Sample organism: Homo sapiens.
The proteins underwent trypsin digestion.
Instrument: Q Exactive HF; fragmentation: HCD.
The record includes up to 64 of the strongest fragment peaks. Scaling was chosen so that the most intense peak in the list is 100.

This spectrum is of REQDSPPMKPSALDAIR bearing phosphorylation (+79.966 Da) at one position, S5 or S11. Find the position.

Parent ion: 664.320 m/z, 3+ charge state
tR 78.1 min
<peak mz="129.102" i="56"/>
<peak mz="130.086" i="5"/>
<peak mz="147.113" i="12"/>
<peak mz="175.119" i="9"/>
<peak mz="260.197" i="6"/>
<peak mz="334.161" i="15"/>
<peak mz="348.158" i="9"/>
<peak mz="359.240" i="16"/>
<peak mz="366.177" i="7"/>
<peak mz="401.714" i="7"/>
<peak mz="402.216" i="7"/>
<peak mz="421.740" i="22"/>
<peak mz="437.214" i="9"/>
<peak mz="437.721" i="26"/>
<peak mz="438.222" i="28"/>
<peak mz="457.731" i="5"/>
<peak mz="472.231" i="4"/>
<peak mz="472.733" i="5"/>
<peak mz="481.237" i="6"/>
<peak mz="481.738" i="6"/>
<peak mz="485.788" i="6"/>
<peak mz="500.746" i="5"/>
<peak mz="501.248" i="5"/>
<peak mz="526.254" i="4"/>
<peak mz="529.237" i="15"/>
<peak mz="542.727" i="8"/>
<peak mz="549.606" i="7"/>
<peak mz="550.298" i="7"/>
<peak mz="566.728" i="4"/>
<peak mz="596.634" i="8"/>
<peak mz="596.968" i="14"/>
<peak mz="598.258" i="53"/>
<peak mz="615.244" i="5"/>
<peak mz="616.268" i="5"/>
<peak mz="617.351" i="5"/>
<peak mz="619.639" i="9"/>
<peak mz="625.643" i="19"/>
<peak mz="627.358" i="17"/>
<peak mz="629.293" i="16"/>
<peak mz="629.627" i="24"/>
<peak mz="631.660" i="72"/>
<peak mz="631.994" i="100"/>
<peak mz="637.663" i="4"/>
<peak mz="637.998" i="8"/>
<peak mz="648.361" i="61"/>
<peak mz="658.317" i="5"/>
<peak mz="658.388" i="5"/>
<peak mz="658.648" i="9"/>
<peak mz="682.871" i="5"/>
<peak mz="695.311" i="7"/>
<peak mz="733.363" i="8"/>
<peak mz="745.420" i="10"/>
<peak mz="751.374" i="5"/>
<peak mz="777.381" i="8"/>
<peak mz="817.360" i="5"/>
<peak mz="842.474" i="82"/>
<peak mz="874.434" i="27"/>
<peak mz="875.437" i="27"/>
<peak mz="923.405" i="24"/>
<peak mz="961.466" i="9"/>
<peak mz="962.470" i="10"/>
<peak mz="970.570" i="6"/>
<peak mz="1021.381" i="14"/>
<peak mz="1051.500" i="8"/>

The peptide is REQDS(ph)PPMKPSALDAIR, with the modification on S5. Fits S5, not S11: y8 2+ at 421.740, y12 2+ at 648.361 and y8 at 842.474.

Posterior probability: 99%
Peak assignments: 175.119 -> y1, 348.158 -> b6-H3PO4 2+, 359.240 -> y3, 421.740 -> y8 2+, 485.788 -> y9 2+, 526.254 -> b9-H3PO4 2+, 529.237 -> b4, 566.728 -> b9-NH3 2+, 598.258 -> b5-H3PO4, 631.660 -> p-H3PO4 3+, 631.994 -> p-H3PO4 3+ M+1, 648.361 -> y12 2+, 658.317 -> p-H2O 3+, 658.388 -> y6, 658.648 -> p-NH3 3+, 682.871 -> y13-H3PO4 2+, 695.311 -> b6-H3PO4, 745.420 -> y7, 842.474 -> y8, 923.405 -> b8-H3PO4, 970.570 -> y9, 1021.381 -> b8, 1051.500 -> b9-H3PO4